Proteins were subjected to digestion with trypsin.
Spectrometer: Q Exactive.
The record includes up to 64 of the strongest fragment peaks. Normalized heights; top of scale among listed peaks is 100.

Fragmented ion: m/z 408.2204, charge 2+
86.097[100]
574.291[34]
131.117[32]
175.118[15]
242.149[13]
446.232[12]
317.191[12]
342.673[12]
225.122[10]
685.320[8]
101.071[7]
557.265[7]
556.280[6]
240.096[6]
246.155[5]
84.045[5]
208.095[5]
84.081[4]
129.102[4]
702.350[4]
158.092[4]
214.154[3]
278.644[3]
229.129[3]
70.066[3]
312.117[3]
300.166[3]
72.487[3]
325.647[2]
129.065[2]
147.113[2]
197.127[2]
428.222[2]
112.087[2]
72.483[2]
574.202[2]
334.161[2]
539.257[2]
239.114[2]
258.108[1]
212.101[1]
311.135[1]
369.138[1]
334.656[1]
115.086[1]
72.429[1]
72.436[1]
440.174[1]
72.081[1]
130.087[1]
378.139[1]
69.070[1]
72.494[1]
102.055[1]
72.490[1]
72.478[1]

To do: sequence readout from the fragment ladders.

Precursor m/z 408.2204, charge 2+, neutral mass 814.426 Da.

Stepping through the y ions from the C-terminus, beginning from water plus a proton (19.018):
y1 175.118: +156.100 = R
y2 246.155: +71.037 = A
y3 317.191: +71.036 = A
y4 446.232: +129.041 = E
y5 574.291: +128.059 = Q
y6 702.350: +128.059 = Q
Delta mass, final y ion to intact peptide (MH+): 113.08 = L/I

Matched to LQQEAAR, 814.430 Da calc. The steps do not tell L from I, so the letters chosen there are not shown by the ladders.

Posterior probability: 99%
Marked peaks: 86.097 -> immonium L/I | 574.291 -> y5 | 175.118 -> y1 | 242.149 -> b2 | 446.232 -> y4 | 317.191 -> y3 | 342.673 -> y6-H2O++ | 225.122 -> b2-NH3 | 685.320 -> y6-NH3 | 101.071 -> immonium Q | 557.265 -> y5-NH3 | 556.280 -> y5-H2O | 240.096 -> QE-H2O internal | 246.155 -> y2 | 84.045 -> immonium E-H2O | 702.350 -> y6 | 158.092 -> y1-NH3 | 214.154 -> a2 | 278.644 -> y5-H2O++ | 229.129 -> y2-NH3 | 300.166 -> y3-NH3 | 428.222 -> y4-H2O | 112.087 -> immonium R-NH3 | 258.108 -> QE internal | 102.055 -> immonium E